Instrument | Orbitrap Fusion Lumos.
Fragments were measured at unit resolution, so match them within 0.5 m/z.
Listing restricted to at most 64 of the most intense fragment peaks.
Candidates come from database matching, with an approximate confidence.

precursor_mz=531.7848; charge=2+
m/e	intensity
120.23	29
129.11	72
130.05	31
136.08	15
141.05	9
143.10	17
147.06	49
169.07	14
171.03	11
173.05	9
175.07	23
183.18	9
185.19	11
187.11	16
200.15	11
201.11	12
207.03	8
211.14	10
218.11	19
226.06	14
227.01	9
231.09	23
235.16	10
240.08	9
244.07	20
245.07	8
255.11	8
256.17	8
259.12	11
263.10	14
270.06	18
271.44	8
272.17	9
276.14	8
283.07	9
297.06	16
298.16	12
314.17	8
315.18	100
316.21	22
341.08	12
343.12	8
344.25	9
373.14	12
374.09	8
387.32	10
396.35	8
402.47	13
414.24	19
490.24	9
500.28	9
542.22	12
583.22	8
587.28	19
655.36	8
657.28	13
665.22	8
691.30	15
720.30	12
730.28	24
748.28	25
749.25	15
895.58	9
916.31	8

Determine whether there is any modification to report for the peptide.
Yes, the peptide carries cyclisation to pyroglutamate on the N-terminus.

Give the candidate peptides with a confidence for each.
(pyro)-QFFDKVPAK
Probability: 0.99

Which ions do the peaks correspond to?
129.11: y1-H2O, 147.06: y1, 200.15: y2-H2O, 201.11: y2-NH3, 218.11: y2, 231.09: a2, 259.12: b2, 315.18: y3, 396.35: y4-H2O, 414.24: y4, 542.22: y5, 657.28: y6, 730.28: b6-H2O, 748.28: b6, 749.25: b6 isotope

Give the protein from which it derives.
GDNF family receptor alpha-1 (Gfra1, Q62997), residues 198 to 206.

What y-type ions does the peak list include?
y1, y2, y3, y4, y5 and y6.